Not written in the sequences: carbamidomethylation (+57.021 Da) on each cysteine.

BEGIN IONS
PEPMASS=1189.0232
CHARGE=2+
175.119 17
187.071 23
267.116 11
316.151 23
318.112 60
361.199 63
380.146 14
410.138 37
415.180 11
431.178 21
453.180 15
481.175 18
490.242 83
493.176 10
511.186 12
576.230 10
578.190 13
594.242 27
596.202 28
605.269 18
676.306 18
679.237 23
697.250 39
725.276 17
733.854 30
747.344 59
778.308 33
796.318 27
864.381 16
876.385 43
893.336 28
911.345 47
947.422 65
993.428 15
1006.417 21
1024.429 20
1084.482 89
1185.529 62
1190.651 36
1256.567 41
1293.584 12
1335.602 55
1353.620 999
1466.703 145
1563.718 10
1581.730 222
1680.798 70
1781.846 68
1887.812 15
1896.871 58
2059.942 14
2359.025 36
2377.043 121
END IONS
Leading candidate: GEMYDTVDIPATHAEAADEWR (firm, 99%)
Mods: none
Error: -0.4 ppm
Matched intensity: 93%
Cleavages seen: 19 of 20
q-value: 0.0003
From protein: Elongation factor G (fusA1, A0ABY3Z3I9)
Position in protein: 198-218
Protein's organism: Streptomyces rimosus
Observed mass: 2376.032 Da
Annotation:
1353.620,y12
1581.730,y14
1466.703,y13
2377.043,parent
1084.482,y9
490.242,y3
1680.798,y15
1781.846,y16
947.422,y8
361.199,y2
1185.529,y10
318.112,b3
747.344,y6
1896.871,y17
1335.602,y12-H2O
911.345,b8
876.385,y7
1256.567,y11
697.250,b6
410.138,MYD internal
778.308,b7-H2O
733.854,y13++
596.202,b5
893.336,b8-H2O
796.318,b7
187.071,b2
316.151,DTV internal
679.237,b6-H2O
1006.417,b9-H2O
431.178,DTVD internal
1024.429,b9
481.175,b4
605.269,y4
676.306,y5
175.119,y1
1887.812,b18
453.180,a4
2059.942,y18
380.146,YDT internal
578.190,b5-H2O
511.186,MYDT internal
1563.718,y14-H2O

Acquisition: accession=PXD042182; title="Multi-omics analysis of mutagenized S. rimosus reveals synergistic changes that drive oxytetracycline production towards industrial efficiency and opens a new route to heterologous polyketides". Sampled organism(s): Streptomyces rimosus subsp. rimosus. Experimental condition: material: cells. Cleaved with trypsin. MS/MS acquired on Q Exactive HF. Processing: isotope clusters collapsed and converted to charge 1; other peaks left as measured.